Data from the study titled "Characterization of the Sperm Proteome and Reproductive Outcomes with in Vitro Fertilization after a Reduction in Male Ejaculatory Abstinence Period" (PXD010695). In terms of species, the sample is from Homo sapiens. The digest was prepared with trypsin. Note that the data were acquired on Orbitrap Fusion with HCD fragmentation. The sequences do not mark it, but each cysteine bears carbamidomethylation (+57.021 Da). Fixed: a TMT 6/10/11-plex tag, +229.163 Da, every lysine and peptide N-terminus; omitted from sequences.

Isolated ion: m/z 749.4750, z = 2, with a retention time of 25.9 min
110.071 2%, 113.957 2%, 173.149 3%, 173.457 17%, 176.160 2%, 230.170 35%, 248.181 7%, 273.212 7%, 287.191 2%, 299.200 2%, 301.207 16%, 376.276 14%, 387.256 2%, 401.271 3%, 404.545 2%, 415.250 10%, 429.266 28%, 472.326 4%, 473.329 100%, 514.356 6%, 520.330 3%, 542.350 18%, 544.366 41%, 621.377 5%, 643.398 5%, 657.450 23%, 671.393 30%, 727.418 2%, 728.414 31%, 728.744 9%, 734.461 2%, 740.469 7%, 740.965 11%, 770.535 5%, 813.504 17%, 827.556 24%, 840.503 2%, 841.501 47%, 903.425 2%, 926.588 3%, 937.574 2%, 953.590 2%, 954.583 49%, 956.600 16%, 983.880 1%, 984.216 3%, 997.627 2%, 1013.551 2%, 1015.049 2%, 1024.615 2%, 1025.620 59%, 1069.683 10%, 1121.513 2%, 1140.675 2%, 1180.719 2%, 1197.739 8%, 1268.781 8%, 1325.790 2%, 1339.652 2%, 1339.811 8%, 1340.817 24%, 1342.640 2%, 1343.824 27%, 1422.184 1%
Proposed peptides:
1. AQLEGIIAPK, very strong, 99%
Mods: only the fixed ones | Precursor mass error: +1.5 ppm | Intensity explained: 79% | Bonds covered: 9 of 9 | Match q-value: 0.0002 | Species: Homo sapiens | Observed mass: 1496.935 Da | Order taken from the database: none
Ion assignments: 376.276 -> y1+, 473.329 -> y2+, 544.366 -> y3+, 657.450 -> y4+, 770.535 -> y5+, 827.556 -> y6+, 956.600 -> y7+, 1069.683 -> y8+, 1197.739 -> y9+, 301.207 -> b1+, 429.266 -> b2+, 542.350 -> b3+, 671.393 -> b4+, 728.414 -> b5+, 841.501 -> b6+, 954.583 -> b7+, 1025.620 -> b8+, 1180.719 -> y9-NH3+, 273.212 -> a1+, 401.271 -> a2+, 514.356 -> a3+, 643.398 -> a4+, 813.504 -> a6+, 926.588 -> a7+, 997.627 -> a8+, 740.469 -> p-H2O++, 740.965 -> p-NH3++, 230.170 -> whole tag